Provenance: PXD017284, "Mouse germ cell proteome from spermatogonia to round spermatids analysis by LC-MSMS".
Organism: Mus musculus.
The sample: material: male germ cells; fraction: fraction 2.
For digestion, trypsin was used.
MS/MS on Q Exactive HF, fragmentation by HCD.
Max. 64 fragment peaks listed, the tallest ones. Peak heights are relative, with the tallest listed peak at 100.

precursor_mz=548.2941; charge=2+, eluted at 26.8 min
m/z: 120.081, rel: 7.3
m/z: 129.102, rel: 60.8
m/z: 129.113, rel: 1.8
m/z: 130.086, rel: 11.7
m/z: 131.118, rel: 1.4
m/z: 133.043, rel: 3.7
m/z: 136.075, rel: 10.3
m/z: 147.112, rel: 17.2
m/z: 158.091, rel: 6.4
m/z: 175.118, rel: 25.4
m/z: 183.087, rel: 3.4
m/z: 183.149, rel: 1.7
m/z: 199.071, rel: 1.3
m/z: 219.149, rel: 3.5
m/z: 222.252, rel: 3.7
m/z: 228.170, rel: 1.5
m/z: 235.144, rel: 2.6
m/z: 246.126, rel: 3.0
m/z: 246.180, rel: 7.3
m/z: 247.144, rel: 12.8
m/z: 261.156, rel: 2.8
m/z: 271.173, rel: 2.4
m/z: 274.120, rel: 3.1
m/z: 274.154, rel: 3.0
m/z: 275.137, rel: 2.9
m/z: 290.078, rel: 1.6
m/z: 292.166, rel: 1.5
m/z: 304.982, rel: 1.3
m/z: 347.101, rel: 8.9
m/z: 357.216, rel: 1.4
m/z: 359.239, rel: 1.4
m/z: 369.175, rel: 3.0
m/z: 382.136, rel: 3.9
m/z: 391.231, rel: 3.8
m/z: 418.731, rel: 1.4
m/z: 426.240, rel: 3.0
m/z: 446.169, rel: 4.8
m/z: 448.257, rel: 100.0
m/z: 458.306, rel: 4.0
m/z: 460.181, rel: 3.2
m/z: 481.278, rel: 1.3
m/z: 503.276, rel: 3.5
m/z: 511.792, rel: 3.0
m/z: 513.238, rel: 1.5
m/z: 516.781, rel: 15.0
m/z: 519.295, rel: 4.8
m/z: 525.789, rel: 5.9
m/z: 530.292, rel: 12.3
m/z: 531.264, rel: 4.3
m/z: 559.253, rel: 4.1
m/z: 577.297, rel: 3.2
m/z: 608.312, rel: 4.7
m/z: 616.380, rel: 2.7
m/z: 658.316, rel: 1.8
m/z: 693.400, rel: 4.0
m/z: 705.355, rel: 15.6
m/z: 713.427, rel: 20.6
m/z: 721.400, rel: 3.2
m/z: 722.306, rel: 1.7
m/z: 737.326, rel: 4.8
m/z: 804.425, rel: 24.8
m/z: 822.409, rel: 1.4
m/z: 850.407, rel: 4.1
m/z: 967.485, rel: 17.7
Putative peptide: KYVGEC[Carbamidomethyl]IVK
ID confidence: secure, 99%
Competing matches: -
Error: -5.3 ppm
Bonds covered: 8 of 8
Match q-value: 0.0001
Protein: Transforming acidic coiled-coil-containing protein 3 (Tacc3, Q9JJ11)
Position in protein: 541-549
Organism: Mus musculus
Measured neutral mass: 1094.574 Da
Residues whose order the peaks leave open: none
Marked peaks:
147.112,y(1)
246.180,y(2)
519.295,y(4)
705.355,y(6)
804.425,y(7)
967.485,y(8)
292.166,b(2)
391.231,b(3)
448.257,b(4)
577.297,b(5)
737.326,b(6)
850.407,b(7)
129.102,y(1)-H2O
130.086,y(1)-NH3
228.170,y(2)-H2O
274.154,b(2)-H2O
275.137,b(2)-NH3
246.126,C[Carbamidomethyl]I-CO internal
274.120,C[Carbamidomethyl]I internal
290.078,EC[Carbamidomethyl] internal
347.101,GEC[Carbamidomethyl] internal
446.169,VGEC[Carbamidomethyl] internal
133.043,imm. C(cam)
136.075,imm. Y